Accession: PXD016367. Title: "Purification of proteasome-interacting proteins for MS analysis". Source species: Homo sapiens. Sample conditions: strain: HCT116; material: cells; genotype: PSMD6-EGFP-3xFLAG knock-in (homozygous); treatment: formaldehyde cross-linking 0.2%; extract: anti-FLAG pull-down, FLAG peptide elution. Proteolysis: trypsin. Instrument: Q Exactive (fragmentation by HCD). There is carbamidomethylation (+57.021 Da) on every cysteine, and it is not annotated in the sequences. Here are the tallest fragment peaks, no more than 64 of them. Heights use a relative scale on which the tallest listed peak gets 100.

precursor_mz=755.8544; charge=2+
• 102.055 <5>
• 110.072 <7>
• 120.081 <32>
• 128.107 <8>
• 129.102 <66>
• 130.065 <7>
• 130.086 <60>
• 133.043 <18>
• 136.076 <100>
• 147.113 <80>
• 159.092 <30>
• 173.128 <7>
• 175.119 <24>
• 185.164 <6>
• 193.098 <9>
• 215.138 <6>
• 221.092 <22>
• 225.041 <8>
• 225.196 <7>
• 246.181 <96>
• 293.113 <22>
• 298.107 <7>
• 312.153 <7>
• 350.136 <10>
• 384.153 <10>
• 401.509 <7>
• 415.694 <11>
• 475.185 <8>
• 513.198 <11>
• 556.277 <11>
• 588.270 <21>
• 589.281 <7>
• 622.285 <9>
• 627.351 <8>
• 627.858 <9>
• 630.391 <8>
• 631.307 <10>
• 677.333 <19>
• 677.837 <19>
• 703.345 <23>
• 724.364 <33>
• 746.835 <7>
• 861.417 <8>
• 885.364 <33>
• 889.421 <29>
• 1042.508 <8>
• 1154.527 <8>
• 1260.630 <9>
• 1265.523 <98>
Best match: [+42.0106]-DRLEFWCTDVK (65%)
Measured neutral mass: 1509.694 Da
Identified fragments: b_9 1265.523, y_2 246.181, y_1 147.113, y_1-H2O 129.102, y_1-NH3 130.086, Imm-F 120.081, Imm-W 159.092, b_6 889.421, b_5 703.345, y_10^2 isotope 677.837, y_10^2 677.333, Imm-C(cam) 133.043, b_4 556.277, y_5 622.285, Imm-E 102.055